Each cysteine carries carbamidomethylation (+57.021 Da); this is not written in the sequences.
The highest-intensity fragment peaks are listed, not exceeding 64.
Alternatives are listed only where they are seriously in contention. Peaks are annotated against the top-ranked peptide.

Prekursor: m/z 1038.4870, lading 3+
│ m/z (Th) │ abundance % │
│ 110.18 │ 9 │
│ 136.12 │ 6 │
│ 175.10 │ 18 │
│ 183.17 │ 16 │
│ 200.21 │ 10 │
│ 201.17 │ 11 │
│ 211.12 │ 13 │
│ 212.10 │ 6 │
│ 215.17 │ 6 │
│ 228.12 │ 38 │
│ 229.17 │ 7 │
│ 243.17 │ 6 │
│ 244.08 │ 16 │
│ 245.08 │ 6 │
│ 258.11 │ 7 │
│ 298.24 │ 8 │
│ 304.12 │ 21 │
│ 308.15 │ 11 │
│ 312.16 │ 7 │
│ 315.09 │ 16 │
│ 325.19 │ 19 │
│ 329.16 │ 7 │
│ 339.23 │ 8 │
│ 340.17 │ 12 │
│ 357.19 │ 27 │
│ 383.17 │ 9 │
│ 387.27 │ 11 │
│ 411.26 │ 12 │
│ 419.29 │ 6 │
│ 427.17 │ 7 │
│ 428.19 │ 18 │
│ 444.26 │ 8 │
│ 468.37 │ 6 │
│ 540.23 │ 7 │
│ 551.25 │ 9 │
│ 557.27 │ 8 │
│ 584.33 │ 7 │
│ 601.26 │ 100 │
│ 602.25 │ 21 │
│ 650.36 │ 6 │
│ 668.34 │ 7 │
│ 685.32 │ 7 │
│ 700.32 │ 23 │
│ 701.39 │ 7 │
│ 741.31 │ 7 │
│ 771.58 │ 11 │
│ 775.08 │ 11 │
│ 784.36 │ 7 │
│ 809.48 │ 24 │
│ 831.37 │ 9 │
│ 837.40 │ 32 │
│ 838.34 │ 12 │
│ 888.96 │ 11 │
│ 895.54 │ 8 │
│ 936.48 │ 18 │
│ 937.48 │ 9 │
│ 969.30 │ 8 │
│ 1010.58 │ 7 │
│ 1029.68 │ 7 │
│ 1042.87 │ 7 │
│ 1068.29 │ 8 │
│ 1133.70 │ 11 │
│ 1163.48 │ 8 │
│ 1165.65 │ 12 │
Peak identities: 175.10: y1 +R; 304.12: y2 +E; 601.26: y5 +PAE; 700.32: y6 +V; 837.40: y7 +H; 419.29: y7²⁺; 936.48: y8 +V; 1163.48: y10 +NI; 809.48: y14²⁺; 895.54: y16²⁺ +GD; 1165.65: y20²⁺; 228.12: b2 +LN; 357.19: b3 +E; 428.19: b4 +A; 557.27: b5 +E; 685.32: b6 +Q; 784.36: b7 +V; 584.33: y5-NH3; 211.12: b2-NH3; 339.23: b3-H2O; 340.17: b3-NH3; 411.26: b4-NH3; 668.34: b6-NH3; 200.21: a2; 329.16: a3; 110.18: Imm-H; 602.25: y5+i; 701.39: y6+i; 838.34: y7+i; 937.48: y8+i
Candidates, best first:
1. LNEAEQVMDM[Oxidation]FGDHFGLNIVHVPAEER, probability 65%
2. LNEAEQVM[Oxidation]DMFGDHFGLNIVHVPAEER, probability 35%
Measured neutral mass: 3112.439 Da

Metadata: Digestion: trypsin. Data acquired on Orbitrap Fusion Lumos. Expect fragment mass errors of up to 0.5 m/z.